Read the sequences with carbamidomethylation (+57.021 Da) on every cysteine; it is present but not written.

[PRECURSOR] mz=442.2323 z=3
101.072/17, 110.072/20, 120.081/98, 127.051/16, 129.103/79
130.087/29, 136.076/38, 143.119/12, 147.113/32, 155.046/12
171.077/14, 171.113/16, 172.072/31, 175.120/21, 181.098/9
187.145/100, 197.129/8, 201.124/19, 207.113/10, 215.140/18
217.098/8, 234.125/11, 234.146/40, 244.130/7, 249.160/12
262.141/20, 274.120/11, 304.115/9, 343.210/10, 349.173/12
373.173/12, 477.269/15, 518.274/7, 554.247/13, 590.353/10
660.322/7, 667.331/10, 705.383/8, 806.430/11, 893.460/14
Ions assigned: 147.11 is y1 | 234.15 is y2 | 349.17 is y3 | 477.27 is y4 | 590.35 is y5 | 705.38 is y6 | 806.43 is y7 | 893.46 is y8 | 171.11 is b2 | 129.10 is y1-H2O | 130.09 is y1-NH3 | 143.12 is a2 | 304.12 is int(STD) | 120.08 is imm. F
Candidates, best first: {"IGNFSTDIKDSK": "99%"}
Modified residues: none
Monoisotopic mass: 1323.6670 Da
Precursor error: +6.0 ppm
Taxon: Equus caballus
Stretches of unproven order: I1-G2, N3-F4

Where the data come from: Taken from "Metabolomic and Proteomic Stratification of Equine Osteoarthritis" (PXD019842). Species: Equus caballus. The sample: material: synovial fluid; extract: native (no depletion). The peptides result from digestion with trypsin. Measured on Q Exactive.